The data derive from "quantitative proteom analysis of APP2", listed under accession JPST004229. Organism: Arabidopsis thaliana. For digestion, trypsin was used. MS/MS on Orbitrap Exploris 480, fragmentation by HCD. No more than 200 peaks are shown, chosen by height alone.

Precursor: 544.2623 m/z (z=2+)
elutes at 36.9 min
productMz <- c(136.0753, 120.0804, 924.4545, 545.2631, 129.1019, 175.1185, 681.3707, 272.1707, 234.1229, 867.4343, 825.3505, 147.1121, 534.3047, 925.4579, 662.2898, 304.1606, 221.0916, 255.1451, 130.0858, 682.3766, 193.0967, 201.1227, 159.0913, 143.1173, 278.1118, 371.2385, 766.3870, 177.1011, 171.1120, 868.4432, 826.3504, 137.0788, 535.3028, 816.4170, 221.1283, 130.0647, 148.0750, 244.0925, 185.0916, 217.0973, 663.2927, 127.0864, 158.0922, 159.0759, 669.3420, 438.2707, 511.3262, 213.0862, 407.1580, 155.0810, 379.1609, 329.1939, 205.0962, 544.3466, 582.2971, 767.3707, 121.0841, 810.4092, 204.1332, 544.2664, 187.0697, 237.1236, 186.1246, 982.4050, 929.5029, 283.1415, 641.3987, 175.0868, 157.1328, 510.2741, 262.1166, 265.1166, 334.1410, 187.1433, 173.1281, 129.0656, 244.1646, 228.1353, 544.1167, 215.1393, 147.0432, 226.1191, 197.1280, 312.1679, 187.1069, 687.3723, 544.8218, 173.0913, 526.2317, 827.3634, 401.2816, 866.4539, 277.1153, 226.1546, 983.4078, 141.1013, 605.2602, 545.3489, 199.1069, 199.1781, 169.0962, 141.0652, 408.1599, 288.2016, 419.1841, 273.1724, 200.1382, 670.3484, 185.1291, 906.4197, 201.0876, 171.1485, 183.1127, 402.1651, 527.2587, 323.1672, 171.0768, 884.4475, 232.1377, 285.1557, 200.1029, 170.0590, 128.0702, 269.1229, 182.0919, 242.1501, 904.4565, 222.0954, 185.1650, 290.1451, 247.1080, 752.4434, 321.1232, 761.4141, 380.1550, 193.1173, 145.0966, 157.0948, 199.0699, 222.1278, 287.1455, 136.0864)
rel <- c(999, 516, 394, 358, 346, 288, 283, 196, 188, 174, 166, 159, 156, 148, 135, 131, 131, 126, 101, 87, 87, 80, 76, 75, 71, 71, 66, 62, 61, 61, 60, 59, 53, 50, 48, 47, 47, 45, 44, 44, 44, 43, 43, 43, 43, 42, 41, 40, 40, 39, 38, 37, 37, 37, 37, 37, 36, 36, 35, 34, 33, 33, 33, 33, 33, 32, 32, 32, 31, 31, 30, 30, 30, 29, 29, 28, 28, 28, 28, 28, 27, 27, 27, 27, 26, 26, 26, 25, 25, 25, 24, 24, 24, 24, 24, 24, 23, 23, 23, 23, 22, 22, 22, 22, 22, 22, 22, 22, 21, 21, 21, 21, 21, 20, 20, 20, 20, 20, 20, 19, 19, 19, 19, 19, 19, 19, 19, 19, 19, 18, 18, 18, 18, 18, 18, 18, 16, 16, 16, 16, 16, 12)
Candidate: YGGEFYVPR - 99%
Mods: none
Error: -3.1 ppm
What each peak is:
- immonium F, 120.0804
- immonium F 13C, 121.0841
- immonium Y, 136.0753
- immonium Y 13C, 137.0788
- y_1-17, 158.0922
- int GE-28, 159.0759
- y_1, 175.1185
- int GE, 187.0697
- a_2, 193.0967
- int VP, 197.1280
- b_2, 221.0916
- b_2 13C, 222.0954
- int GGE, 244.0925
- y_2-17, 255.1451
- y_2, 272.1707
- y_2 13C, 273.1724
- int EF, 277.1153
- b_3, 278.1118
- int GEF, 334.1410
- y_3, 371.2385
- a_4, 379.1609
- b_4, 407.1580
- b_4 13C, 408.1599
- y_4, 534.3047
- prec(2+), 544.2664
- y_5, 681.3707
- y_5 13C, 682.3766
- y_6, 810.4092
- y_7, 867.4343
- y_7 13C, 868.4432
- y_8, 924.4545
- y_8 13C, 925.4579